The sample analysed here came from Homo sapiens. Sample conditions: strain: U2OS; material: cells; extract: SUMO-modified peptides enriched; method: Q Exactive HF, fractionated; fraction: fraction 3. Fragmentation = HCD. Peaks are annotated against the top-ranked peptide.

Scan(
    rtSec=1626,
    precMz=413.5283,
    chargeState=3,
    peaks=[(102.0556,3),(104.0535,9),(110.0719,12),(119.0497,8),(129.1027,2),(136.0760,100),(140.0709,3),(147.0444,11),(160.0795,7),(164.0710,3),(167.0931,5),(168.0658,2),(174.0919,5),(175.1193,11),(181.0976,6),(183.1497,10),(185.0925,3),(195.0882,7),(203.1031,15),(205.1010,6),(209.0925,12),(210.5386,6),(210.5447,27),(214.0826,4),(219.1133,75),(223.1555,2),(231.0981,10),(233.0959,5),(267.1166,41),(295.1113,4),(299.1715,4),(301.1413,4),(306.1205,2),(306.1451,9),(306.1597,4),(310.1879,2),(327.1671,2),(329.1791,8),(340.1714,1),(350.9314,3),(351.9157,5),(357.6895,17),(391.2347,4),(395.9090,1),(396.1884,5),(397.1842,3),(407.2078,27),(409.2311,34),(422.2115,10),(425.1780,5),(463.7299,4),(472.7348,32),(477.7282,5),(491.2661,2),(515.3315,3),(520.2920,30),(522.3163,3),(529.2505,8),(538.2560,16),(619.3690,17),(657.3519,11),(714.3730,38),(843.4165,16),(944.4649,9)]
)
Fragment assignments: [(102.06, "E immonium"), (104.05, "M immonium"), (110.07, "H immonium"), (136.08, "Y immonium"), (167.09, "internal-GH-CO"), (175.12, "y1"), (195.09, "internal-GH"), (203.10, "internal-TE-CO"), (205.10, "internal-MT-CO"), (231.10, "internal-TE"), (233.10, "internal-MT"), (267.12, "a2"), (295.11, "b2"), (306.16, "y2"), (329.18, "y5 2+"), (357.69, "y6 2+"), (407.21, "y3"), (422.21, "y7 2+"), (425.18, "internal-TEGH"), (463.73, "y8-H2O 2+"), (472.73, "y8 2+"), (520.29, "y4"), (529.25, "y9-H2O 2+"), (538.26, "y9 2+"), (657.35, "y5"), (714.37, "y6"), (843.42, "y7"), (944.46, "y8")]
ID: YMTEGHLTMR
Probability: 0.99
Formula: C52H83N15O16S2 | Monoisotopic mass: 1237.5584 Da | Bond coverage: 9 of 9 | Protein: Dual specificity tyrosine-phosphorylation-regulated kinase 1A (DYRK1A, Q13627) | Neutral mass: 1237.563 Da